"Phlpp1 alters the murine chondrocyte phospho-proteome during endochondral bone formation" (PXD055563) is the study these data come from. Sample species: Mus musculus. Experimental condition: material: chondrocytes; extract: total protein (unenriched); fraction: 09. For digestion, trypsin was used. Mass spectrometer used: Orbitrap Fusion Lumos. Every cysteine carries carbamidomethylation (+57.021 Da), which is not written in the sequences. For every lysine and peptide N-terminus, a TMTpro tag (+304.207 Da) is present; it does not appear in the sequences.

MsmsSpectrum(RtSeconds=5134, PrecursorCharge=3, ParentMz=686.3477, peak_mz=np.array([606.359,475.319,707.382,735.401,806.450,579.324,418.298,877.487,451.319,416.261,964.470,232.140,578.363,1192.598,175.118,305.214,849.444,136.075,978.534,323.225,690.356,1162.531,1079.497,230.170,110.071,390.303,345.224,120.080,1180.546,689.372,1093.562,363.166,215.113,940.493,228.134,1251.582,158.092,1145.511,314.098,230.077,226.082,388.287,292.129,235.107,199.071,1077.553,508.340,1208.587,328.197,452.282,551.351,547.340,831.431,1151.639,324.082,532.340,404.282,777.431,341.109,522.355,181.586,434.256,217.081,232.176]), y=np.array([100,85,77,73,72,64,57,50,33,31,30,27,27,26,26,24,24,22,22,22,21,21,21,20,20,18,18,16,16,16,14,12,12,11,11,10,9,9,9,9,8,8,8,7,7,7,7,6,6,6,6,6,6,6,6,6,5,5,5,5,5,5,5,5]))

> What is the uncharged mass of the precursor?
(m/z − 1.00728) × 3 = 2056.021 Da.

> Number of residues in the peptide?
Its length is 16 residues.

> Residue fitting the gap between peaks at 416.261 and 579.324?
Delta = 163.063; match: tyrosine (Y) (residue mass 163.063).

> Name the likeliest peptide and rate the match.
* LGMENDDTAVQYAIGR: confident

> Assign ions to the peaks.
136.075 imm(Y) | 158.092 y1-NH3 | 175.118 y1 | 199.071 internal DT-H2O | 215.113 y2-NH3 | 217.081 internal DT | 228.134 internal VQ | 230.077 internal ND | 232.140 y2 | 235.107 internal YA | 292.129 internal QY | 305.214 whole tag | 328.197 y3-NH3 | 345.224 y3 | 363.166 internal QYA | 390.303 a1 | 416.261 y4 | 418.298 b1 | 475.319 b2 | 578.363 a3 | 579.324 y5 | 606.359 b3 | 690.356 y6-NH3 | 707.382 y6 | 735.401 b4 | 806.450 y7 | 831.431 b5-H2O | 849.444 b5 | 877.487 y8 | 964.470 b6 | 978.534 y9 | 1079.497 b7 | 1093.562 y10 | 1162.531 b8-H2O | 1180.546 b8 | 1208.587 y11 | 1251.582 b9

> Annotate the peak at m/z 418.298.
m/z 418.298, ion b1, the first residue (L), charge 1+.

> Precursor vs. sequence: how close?
The error is -0.4 ppm, given a calculated m/z of 686.3479.